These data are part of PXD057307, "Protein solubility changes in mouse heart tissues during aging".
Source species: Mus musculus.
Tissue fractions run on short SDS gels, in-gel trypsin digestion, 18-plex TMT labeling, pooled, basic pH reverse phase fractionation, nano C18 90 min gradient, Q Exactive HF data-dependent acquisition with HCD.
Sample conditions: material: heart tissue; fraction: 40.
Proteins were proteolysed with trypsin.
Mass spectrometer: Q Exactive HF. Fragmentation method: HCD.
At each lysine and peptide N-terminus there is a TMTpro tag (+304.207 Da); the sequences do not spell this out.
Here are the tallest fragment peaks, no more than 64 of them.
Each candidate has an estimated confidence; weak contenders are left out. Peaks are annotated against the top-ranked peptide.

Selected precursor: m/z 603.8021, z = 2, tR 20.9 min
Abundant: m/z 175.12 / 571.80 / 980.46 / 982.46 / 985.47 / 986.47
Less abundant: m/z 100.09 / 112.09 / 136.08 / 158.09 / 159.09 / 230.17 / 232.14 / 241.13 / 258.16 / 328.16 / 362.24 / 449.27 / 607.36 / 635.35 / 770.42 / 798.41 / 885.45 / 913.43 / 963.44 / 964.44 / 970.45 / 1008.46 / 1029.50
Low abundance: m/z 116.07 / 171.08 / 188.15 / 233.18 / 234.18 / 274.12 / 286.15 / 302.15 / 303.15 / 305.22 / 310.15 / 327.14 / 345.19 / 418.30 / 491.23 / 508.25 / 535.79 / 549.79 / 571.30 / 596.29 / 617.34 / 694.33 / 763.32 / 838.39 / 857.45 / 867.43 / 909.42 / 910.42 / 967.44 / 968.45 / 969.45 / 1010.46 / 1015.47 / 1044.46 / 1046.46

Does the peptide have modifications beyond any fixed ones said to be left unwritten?
Yes, namely oxidation on M6.

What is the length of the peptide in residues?
Its length is 7 residues.

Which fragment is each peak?
y(1) +R 175.12
b(1) +G 362.24
b(2) +S 449.27
b(3) +W 635.35
b(4) +Y 798.41
b(5) +S 885.45
y(1)-NH3 158.09
y(2)-CH4SO 258.16
y(3)-CH4SO 345.19
y(4)-CH4SO 508.25
y(5)-CH4SO 694.33
b(3)-H2O 617.34
b(5)-H2O 867.43
a(3) 607.36
a(4) 770.42
a(5) 857.45
p-CH4SO++ 571.80
imm(R-NH3) 112.09
imm(Y) 136.08
imm(W) 159.09
tag ion 305.22

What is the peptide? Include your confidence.
GSWYSM(+15.99)R [99%]

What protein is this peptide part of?
Fibrinogen beta chain (Fgb, Q8K0E8), residues 462 to 468.

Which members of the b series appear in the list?
b1, b2, b3, b4 and b5.